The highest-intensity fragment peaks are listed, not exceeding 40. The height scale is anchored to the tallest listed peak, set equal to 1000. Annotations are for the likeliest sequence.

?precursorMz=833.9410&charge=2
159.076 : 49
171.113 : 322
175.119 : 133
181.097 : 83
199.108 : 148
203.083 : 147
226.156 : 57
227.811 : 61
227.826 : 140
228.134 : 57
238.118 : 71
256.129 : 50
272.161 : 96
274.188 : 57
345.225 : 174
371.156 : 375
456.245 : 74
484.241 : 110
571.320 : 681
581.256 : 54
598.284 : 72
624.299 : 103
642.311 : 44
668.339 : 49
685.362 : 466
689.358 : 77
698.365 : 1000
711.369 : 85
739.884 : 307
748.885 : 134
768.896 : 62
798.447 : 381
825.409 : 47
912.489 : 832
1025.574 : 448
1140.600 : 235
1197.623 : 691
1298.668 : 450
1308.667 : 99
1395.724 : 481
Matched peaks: 175.119 (y1 +R), 274.188 (y2 +V), 345.225 (y3 +A), 571.320 (y5 +PE), 685.362 (y6 +N), 798.447 (y7 +L), 912.489 (y8 +N), 1025.574 (y9 +I), 1140.600 (y10 +D), 1197.623 (y11 +G), 1298.668 (y12 +T), 1395.724 (y13 +P), 698.365 (y13++), 748.885 (y14++ +T), 171.113 (b2 +IG), 272.161 (b3 +T), 642.311 (b7), 668.339 (y6-NH3), 689.358 (y13-H2O++), 739.884 (y14-H2O++), 624.299 (b7-H2O), 159.076 (internal-GT), 181.097 (internal-TP-H2O), 199.108 (internal-TP), 228.134 (internal-IN), 238.118 (internal-GTP-H2O), 256.129 (internal-GTP), 371.156 (internal-PTGD), 456.245 (internal-DINL), 484.241 (internal-PTGDI), 598.284 (internal-PTGDIN)
Proposed sequence: IGTPTGDINLNPEAVR (firm, 99%)
Formula: C71H119N21O25
Calculated monoisotopic mass: 1665.8686 Da
Intensity explained: 92%
Backbone bonds with an ion: 13 of 15
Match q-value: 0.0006
Neutral mass: 1665.867 Da

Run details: Proteins were digested with trypsin. Run on Orbitrap Exploris 240.